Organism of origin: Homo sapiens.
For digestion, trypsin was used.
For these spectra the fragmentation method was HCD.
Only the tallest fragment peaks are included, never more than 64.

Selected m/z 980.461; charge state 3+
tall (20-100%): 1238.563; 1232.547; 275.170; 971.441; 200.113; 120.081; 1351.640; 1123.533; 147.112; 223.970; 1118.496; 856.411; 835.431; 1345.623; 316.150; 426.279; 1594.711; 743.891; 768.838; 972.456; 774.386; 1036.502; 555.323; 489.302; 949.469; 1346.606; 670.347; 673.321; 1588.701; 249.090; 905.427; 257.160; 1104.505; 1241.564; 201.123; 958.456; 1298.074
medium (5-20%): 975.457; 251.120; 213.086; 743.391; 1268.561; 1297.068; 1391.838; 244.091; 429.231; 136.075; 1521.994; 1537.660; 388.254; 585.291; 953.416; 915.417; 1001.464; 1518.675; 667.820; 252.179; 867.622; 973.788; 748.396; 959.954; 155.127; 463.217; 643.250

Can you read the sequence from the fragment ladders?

The neutral mass of the precursor (m/z 980.461, 3+) is 2938.361 Da.

y series, C-terminal residue first, counted from water plus a proton (19.018):
y1 147.112: +128.094 = K
y2 275.170: +128.058 = Q
y3 388.254: +113.084 = L/I
y4 489.302: +101.048 = T
y6 748.396: +259.094 = perhaps C(+57.02) + V, or M + Q (order unknown)
y7 835.431: +87.035 = S
y8 949.469: +114.038 = N
y9 1036.502: +87.033 = S
y10 1123.533: +87.031 = S
y11 1238.563: +115.030 = D
y12 1351.640: +113.077 = L/I
y 1594.711: +243.071 = perhaps D + Q, or E + N (order unknown)
End of the y ladder to MH+: 1344.66 = a gap of unknown composition

b ions: N-terminus first, starting mass one proton (1.007):
b 200.113: +199.106 = perhaps A + Q (order unknown)
b 426.279: +226.166 = maybe L/I + L/I
b 555.323: +129.044 = E
b 670.347: +115.024 = D
b 856.411: +186.064 = perhaps W, or A + D, or E + G (order unknown)
b 971.441: +115.030 = D
b 1118.496: +147.055 = F
b 1232.547: +114.051 = N
b 1345.623: +113.076 = L/I
b 1588.701: +243.078 = perhaps D + Q, or E + N (order unknown)

These singly charged ions give only part of the sequence: {199.106}{226.166}ED{186.064}DFNL{243.078}LDSSNS{259.094}TLQK. Each L may be isoleucine.

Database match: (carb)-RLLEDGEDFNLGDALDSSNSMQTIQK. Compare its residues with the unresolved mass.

(carb)-R weighs 199.107, for the gap of 199.106.
LL weighs 226.168, for the gap of 226.166.
GE weighs 186.064, for the gap of 186.064.
GDA weighs 243.086, for the gap of 243.078.
MQ weighs 259.099, for the gap of 259.094.
Peptide mass: 2938.361 Da (calculated).

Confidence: 99%
Peak labels:
  1238.563 y11
  1232.547 b10
  275.170 y2
  971.441 b8
  200.113 b1
  120.081 imm F
  1351.640 y12
  1123.533 y10
  147.112 y1
  1118.496 b9
  856.411 b7
  835.431 y7
  1345.623 b11
  316.150 int(LDS)
  426.279 b3
  1594.711 y15
  1036.502 y9
  555.323 b4
  489.302 y4
  949.469 y8
  670.347 b5
  673.321 b11²⁺
  1588.701 b14
  257.160 y2-H2O
  244.091 int(GDA)
  388.254 y3
  953.416 b8-H2O
  667.820 y12-NH3²⁺
  748.396 y6